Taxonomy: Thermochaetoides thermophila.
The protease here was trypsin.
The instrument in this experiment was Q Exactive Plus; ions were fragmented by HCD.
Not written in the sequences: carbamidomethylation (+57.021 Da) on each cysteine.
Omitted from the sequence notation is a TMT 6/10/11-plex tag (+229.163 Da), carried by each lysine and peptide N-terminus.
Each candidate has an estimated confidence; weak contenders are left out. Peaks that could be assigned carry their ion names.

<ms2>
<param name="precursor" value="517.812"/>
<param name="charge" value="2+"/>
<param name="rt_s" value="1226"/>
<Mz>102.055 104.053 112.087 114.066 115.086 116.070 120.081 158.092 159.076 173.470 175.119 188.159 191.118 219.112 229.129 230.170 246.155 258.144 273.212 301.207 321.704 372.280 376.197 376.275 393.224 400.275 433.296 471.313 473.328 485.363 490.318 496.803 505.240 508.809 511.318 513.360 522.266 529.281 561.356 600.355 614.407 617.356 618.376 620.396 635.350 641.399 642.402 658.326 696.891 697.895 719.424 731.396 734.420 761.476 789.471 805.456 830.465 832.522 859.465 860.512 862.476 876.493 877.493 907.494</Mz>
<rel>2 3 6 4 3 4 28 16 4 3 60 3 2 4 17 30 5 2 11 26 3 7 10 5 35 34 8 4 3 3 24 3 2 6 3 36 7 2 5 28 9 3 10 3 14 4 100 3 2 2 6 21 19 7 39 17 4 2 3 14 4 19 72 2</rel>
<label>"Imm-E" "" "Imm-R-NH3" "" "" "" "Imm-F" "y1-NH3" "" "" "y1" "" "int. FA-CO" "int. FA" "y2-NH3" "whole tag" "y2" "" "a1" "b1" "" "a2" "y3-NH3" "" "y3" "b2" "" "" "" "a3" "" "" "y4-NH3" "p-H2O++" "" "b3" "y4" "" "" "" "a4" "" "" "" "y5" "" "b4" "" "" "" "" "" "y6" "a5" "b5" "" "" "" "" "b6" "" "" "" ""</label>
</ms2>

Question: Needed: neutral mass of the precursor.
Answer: 1033.609 Da. Working: subtract the proton mass 1.00728 from the m/z, then multiply by 2.

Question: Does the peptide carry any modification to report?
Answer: No modification to report.

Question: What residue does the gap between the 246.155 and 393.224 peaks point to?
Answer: The gap is 147.069, which matches phenylalanine (F), residue mass 147.068.

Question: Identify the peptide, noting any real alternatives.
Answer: {"AVIEFAR": "firm, 99%"}
Probably mixed in: AVAEMVTGAGGK (3+), giving y1 = 376.28; y2 = 433.30; b3 = 471.31; y3 = 490.32; y4 = 561.36; b4 = 600.36; y5 = 618.38; y6 = 719.42; b5 = 731.40; b6 = 830.47